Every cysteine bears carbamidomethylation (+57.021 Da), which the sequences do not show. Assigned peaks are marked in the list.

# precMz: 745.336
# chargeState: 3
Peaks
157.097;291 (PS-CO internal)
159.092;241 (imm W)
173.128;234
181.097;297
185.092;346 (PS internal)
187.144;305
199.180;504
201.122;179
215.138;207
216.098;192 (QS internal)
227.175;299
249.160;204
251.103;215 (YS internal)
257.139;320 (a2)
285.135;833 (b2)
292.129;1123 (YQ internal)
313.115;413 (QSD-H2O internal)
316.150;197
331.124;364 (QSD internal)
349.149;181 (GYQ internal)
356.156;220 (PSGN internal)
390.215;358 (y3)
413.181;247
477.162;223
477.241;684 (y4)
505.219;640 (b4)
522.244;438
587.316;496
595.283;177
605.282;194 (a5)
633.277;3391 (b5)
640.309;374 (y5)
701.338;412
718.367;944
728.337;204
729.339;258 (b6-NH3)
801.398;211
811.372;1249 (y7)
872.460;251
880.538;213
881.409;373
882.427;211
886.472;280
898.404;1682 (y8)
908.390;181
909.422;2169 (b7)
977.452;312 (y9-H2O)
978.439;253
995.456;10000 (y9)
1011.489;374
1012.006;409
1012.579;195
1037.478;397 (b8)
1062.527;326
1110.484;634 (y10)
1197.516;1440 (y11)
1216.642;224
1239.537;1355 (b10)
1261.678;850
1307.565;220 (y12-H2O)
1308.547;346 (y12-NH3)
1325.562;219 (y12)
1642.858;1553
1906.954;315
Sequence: HFGYQLYQSDPSGNYSGWK
Confidence in the match: 0.99
Elemental formula: C103H136N26O31
Calculated mass: 2232.9865 Da
Bond coverage: 12 of 18
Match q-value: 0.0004
Protein's organism: Nematostella vectensis
Neutral mass: 2232.986 Da
Residues the ladder does not order: H1-F2, G3-Y4, L6-Y7, G13-N14, G17-K19

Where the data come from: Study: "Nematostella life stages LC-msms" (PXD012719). The biological source of the sample is Nematostella vectensis. The digesting enzyme was trypsin. Which instrument? Q Exactive. The software merged each recognised isotope cluster into one peak at charge 1.